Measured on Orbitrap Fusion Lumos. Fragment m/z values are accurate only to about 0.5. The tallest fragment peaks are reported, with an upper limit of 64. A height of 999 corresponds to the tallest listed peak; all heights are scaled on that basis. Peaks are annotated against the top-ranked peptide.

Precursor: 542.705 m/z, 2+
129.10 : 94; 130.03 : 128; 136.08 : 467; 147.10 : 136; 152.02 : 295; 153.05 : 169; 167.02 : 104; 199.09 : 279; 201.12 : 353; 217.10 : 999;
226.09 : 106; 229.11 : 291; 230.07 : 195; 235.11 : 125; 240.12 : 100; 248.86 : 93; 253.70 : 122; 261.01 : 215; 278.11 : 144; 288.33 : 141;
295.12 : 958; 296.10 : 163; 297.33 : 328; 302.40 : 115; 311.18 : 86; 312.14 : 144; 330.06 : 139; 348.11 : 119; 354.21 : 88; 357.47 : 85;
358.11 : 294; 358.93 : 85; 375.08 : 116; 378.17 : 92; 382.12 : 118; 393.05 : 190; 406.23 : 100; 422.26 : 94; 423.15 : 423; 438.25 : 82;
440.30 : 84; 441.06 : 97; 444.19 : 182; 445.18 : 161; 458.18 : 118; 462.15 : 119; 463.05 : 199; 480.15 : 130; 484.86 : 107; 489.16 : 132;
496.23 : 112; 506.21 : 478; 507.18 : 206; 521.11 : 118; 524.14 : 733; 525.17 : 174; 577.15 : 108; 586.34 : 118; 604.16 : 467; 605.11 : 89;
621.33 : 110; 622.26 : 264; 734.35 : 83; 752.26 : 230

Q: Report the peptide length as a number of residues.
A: 9 amino acid residues.

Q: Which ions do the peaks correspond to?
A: 167.02 (b2-H3PO4+), 235.11 (y2+), 295.12 (b3-H3PO4+), 348.11 (y3-H2O+), 375.08 (b3-H2O+), 393.05 (b3+), 423.15 (b4-H3PO4+), 463.05 (y4+), 521.11 (b4+), 524.14 (b5-H3PO4+), 525.17 (b5-H3PO4+ isotope), 604.16 (b5-H2O+), 621.33 (b6-H3PO4+), 622.26 (b5+), 752.26 (b7-H3PO4+)

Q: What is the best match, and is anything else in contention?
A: S[Phospho]PQQTPMES
Est. probability: 99%